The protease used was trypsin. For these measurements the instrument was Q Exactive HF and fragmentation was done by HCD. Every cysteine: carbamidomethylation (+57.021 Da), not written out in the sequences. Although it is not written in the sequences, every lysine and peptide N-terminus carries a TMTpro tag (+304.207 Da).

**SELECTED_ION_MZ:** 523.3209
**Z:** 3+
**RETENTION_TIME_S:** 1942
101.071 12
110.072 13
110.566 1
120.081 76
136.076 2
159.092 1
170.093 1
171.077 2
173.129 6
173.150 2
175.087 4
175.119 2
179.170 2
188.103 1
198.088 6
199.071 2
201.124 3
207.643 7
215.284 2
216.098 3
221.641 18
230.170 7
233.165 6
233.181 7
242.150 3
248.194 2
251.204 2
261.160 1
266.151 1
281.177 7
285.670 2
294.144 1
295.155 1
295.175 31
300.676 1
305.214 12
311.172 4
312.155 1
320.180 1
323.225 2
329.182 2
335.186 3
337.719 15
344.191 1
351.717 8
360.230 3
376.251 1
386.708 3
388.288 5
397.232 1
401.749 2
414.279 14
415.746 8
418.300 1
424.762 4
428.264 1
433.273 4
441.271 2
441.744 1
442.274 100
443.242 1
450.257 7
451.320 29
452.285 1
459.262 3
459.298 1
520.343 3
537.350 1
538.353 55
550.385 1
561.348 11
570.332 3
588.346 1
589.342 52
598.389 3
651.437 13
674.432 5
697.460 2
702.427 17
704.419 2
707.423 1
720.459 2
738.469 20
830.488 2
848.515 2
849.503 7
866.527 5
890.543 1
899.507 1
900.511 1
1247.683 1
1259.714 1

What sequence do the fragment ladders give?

Neutral mass 1566.941 Da (precursor m/z 523.3209, 3+).

y series (read from the C-terminus; start 19.018, water plus a proton):
y1 451.320: +432.302 = K(+304.21)
y2 538.353: +87.033 = S
y3 651.437: +113.084 = L/I
y4 738.469: +87.032 = S
y5 866.527: +128.058 = Q
Delta mass, final y ion to intact peptide (MH+): 701.42 = an unassigned stretch

b ladder, read from the N-terminal end, beginning with a proton (1.007):
b1 442.274: +441.267 = H with the terminal +304.21
b2 589.342: +147.068 = F
b3 702.427: +113.085 = L/I
b4 830.488: +128.061 = Q

The spectrum matches HFIQSLSK, whose calculated mass is 1566.938 Da. Telling L from I takes more than these masses.

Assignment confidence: confident, 99%
Marked peaks:
immonium Q 101.071
immonium H 110.072
immonium F 120.081
internal SL-CO 173.129
internal QS-CO 188.103
internal QS-H2O 198.088
internal SL 201.124
internal QS 216.098
b1^2 221.641
internal FI-CO 233.165
internal IQ 242.150
internal FI 261.160
b2^2 295.175
tag ion 305.214
internal IQS-H2O 311.172
internal IQS 329.182
b3^2 351.717
a1 414.279
b4^2 415.746
y5-H2O^2 424.762
b1 442.274
b5-H2O^2 450.257
y1 451.320
b5^2 459.262
y2-H2O 520.343
y2 538.353
a2 561.348
b2 589.342
y3 651.437
a3 674.432
b3 702.427
y4-H2O 720.459
y4 738.469
b4 830.488
y5-H2O 848.515
y5-NH3 849.503
y5 866.527
b5-H2O 899.507
b5-H2O isotope 900.511